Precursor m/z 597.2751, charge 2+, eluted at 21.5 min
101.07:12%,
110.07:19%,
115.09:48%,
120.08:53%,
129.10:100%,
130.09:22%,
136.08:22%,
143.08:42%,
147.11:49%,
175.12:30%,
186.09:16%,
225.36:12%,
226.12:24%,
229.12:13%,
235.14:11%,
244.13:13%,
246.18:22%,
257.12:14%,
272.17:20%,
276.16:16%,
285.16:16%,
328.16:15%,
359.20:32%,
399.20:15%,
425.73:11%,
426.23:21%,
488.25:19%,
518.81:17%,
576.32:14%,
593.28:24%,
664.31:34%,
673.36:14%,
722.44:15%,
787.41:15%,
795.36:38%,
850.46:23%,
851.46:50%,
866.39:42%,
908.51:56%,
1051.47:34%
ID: [+43.0058]-VGQAMASTEEK (90%)
PTMs: carbamylation on the N-terminus
Monoisotopic mass: 1192.5394 Da
Mass error: -3.1 ppm
Bonds covered: 7 of 10
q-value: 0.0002
From protein: Dolichyl-diphosphooligosaccharide--protein glycosyltransferase subunit STT3A (Stt3a, P46978)
Species: Mus musculus
Fragment assignments: y(1) = 147.11, y(2) = 276.16, y(5) = 593.28, y(6) = 664.31, y(7) = 795.36, y(8) = 866.39, y(10) = 1051.47, b(1) = 143.08, b(3) = 328.16, b(4) = 399.20, y(1)-H2O = 129.10, y(1)-NH3 = 130.09, a(1) = 115.09, int(GQA) = 257.12, Imm-Q = 101.07

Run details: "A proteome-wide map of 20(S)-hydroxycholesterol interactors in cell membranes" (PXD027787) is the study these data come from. The sample is from Mus musculus. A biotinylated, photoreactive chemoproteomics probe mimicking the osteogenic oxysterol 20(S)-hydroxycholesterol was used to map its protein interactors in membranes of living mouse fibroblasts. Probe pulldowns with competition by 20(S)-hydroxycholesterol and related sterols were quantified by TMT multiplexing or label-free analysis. The peptides come from proteins digested with trypsin. Fragmented by HCD.